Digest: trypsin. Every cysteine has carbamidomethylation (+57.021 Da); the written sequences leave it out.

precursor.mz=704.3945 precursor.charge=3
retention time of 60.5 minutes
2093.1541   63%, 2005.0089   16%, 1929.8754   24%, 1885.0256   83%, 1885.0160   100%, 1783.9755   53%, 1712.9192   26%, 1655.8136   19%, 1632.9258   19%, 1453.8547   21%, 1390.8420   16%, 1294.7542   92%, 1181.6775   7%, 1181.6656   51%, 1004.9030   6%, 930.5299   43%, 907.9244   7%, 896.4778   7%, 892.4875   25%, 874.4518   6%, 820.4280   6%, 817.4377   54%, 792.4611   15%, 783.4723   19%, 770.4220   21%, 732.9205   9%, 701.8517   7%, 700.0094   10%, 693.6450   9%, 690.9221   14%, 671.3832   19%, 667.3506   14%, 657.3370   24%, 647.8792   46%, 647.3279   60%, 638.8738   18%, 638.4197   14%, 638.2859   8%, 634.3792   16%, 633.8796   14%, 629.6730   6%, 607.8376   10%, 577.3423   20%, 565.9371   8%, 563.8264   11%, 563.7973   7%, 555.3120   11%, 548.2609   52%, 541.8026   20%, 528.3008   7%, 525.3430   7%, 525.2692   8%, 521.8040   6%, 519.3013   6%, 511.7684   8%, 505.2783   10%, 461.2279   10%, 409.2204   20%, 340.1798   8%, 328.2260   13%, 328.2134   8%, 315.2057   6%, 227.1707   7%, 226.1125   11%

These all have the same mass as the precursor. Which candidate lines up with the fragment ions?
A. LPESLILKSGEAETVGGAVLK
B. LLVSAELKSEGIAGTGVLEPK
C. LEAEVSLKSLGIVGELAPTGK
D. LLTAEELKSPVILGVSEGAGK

Candidate D. b and y ion matches: 0 for A, 1 for B, 0 for C and 21 for D.

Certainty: 0.99
Assignments:
  1294.7542 b12
  1885.0256 y19
  647.3279 y7
  817.4377 y9
  1783.9755 y18
  548.2609 y6
  647.8792 b12++
  930.5299 y10
  1712.9192 y17
  892.4875 y18++
  657.3370 b6
  770.4220 b7
  409.2204 y9++
  541.8026 b10++
  1632.9258 b16-H2O
  671.3832 y14++
  638.8738 b12-H2O++
  1390.8420 b13-NH3
  792.4611 y16++
  328.2260 b3
  563.8264 y12++
  555.3120 y12-NH3++
  461.2279 y5
  732.9205 b14++
  1181.6775 b11
  227.1707 b2
  528.3008 b5